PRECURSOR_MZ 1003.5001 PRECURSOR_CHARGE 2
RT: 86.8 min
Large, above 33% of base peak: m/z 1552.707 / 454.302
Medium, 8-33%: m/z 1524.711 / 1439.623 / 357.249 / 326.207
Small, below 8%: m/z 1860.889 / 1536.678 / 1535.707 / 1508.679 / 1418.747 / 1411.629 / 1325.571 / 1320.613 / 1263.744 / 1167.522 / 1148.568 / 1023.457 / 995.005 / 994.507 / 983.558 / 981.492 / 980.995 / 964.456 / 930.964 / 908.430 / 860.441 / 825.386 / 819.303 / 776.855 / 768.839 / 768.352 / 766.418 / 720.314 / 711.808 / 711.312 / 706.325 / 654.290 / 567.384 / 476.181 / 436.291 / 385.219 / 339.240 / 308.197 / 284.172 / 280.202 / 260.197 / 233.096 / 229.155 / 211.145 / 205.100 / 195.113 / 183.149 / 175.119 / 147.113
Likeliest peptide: TMNEIYRN[+0.9840]GSSANIPPLK (0.99)
Error: -4.1 ppm
Bonds covered: 10 of 17
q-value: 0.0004
Residues the ladder does not order: T1-M2, N3-E4, I5-R7, G9-A12
Assignments:
y1: 147.113
y2: 260.197
y3: 357.249
y4: 454.302
y5: 567.384
y10: 983.558
b2: 233.096
b4: 476.181
b7: 908.430
b8: 1023.457
b12: 1325.571
b13: 1439.623
b13^2+: 720.314
b14: 1552.707
b14^2+: 776.855
b15^2+: 825.386
y3-H2O: 339.240
y4-H2O: 436.291
b12-H2O^2+: 654.290
b13-H2O^2+: 711.312
b13-NH3^2+: 711.808
a2: 205.100
a13: 1411.629
a14: 1524.711
parent-H2O^2+: 994.507
int(IP-CO): 183.149
int(PP): 195.113
int(IP): 211.145
int(IPP): 308.197

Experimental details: The study's record names Homo sapiens and Mus musculus. Digest: trypsin. Acquisition was done on Q Exactive.